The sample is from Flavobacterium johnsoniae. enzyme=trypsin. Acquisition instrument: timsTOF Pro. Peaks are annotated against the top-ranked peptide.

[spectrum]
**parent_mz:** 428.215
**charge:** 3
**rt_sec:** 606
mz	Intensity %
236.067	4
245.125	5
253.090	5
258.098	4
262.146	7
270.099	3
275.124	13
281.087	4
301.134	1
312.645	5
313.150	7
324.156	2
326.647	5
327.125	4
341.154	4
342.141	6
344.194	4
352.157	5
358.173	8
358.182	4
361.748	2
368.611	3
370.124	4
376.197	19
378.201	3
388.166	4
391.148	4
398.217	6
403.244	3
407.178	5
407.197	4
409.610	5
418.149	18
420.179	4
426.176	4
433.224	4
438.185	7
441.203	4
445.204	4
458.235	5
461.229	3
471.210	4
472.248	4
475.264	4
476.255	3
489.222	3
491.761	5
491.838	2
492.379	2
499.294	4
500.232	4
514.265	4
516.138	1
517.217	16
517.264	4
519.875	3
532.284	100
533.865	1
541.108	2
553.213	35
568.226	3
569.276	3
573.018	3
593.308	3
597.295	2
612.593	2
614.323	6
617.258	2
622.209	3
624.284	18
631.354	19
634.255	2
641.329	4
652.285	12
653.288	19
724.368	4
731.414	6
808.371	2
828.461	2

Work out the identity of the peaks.
y2-17 at 245.125 | internal-HH at 275.124 | b2 at 301.134 | b5^2 at 326.647 | internal-GVNS at 358.173 | y3-18 at 358.182 | y3 at 376.197 | b3-18 at 420.179 | b3 at 438.185 | y4-17 at 458.235 | y4 at 475.264 | internal-HHDV at 489.222 | y9^2 at 491.761 | y5-18 at 514.265 | y5 at 532.284 | b4 at 553.213 | y6-17 at 614.323 | y6 at 631.354 | b5 at 652.285 | b7 at 808.371

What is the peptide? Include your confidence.
  YHHDVVGVNSR [very strong, 99%]

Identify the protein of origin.
Transcriptional regulator (BKM63_09640, A0A1J7C886), residues 226 to 236 (not unique: other genes encoding it, 1).

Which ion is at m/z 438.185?
The peak at m/z 438.185 is assigned to b3, which represents the first 3 residues (YHH), charge 1+.